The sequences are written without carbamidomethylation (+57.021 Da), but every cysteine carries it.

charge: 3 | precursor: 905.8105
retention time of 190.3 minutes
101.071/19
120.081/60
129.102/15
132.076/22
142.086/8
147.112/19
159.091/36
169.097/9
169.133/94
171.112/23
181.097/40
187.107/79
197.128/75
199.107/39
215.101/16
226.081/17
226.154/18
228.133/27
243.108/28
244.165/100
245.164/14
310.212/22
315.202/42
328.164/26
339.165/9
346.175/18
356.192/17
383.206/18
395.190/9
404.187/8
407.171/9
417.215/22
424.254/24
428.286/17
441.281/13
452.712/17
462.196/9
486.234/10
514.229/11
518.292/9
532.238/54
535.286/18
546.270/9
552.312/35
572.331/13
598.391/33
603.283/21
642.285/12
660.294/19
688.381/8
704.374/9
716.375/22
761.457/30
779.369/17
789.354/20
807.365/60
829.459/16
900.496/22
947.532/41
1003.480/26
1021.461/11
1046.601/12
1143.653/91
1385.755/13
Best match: DVPTFADAGFPVLNQPVWYGLLAPK
Posterior probability: 99%
Monoisotopic mass: 2714.4108 Da | Precursor mass error: -0.4 ppm | Share of listed intensity explained: 56% | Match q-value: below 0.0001 | From protein: Tripartite tricarboxylate transporter family receptor (L490_3873, A0ABR4RAC9) | Location: 238-262 | Species: Bordetella bronchiseptica | Precursor neutral mass: 2714.410 Da | Residues whose order the peaks leave open: D1-V2, P3-F10, P11-L13, N14-Q15, G20-L21
Identified fragments: 147.112: y1, 244.165: y2, 315.202: y3, 428.286: y4, 598.391: y6, 761.457: y7, 947.532: y8, 1046.601: y9, 1143.653: y10, 572.331: y10²⁺, 1385.755: y12, 215.101: b2, 1021.461: b10, 129.102: y1-H2O, 226.154: y2-H2O, 395.190: b4-H2O, 187.107: a2, 310.212: internal-PVL, 328.164: internal-PTF-H2O, 346.175: internal-PTF, 356.192: internal-LNQ, 383.206: internal-PVW, 407.171: internal-WYG, 417.215: internal-PTFA, 424.254: internal-PVLN, 532.238: internal-PTFAD, 546.270: internal-PVWY, 552.312: internal-PVLNQ, 716.375: internal-PVWYGL, 101.071: immonium Q, 120.081: immonium F, 159.091: immonium W

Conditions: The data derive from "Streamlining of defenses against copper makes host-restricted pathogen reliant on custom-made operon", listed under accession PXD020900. The sample derives from Bordetella bronchiseptica. Protease used: trypsin. The mass spectrometer was Q Exactive.